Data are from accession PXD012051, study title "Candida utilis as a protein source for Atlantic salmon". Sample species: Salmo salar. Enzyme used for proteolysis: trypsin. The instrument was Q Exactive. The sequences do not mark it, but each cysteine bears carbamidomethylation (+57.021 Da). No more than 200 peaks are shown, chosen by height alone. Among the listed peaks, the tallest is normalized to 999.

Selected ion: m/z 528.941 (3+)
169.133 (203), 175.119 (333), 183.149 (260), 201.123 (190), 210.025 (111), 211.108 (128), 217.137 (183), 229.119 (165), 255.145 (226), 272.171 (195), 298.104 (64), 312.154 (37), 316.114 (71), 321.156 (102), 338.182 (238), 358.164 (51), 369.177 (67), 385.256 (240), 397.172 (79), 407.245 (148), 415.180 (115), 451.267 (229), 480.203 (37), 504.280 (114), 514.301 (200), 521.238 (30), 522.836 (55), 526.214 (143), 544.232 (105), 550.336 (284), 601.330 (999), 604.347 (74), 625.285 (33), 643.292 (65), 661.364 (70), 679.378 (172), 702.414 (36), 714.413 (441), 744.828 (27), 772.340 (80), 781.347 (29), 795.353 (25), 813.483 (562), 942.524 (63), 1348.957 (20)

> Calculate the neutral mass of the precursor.
Applying (m/z − 1.00728) × 3 yields 1583.801 Da.

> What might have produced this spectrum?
{"EVEN[Deamidated]AVEVISEIPR": "confident, 98%"}

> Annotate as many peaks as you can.
y1 at 175.119, a2 at 201.123, b2-18 at 211.108, b2 at 229.119, y2-17 at 255.145, y2 at 272.171, internal EN[Deamidated]A-18 at 298.104, internal EN[Deamidated]A at 316.114, b3 at 358.164, y3 at 385.256, y7^2 at 407.245, internal VEN[Deamidated]A at 415.180, y4 at 514.301, b5-18 at 526.214, y5 at 601.330, b6-18 at 625.285, b6 at 643.292, y6 at 714.413, b7 at 772.340, y7 at 813.483, y8 at 942.524

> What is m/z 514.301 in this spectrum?
At m/z 514.301: y4, corresponding to the last 4 residues (EIPR), charge 1+.

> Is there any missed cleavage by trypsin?
Missed cleavages: none.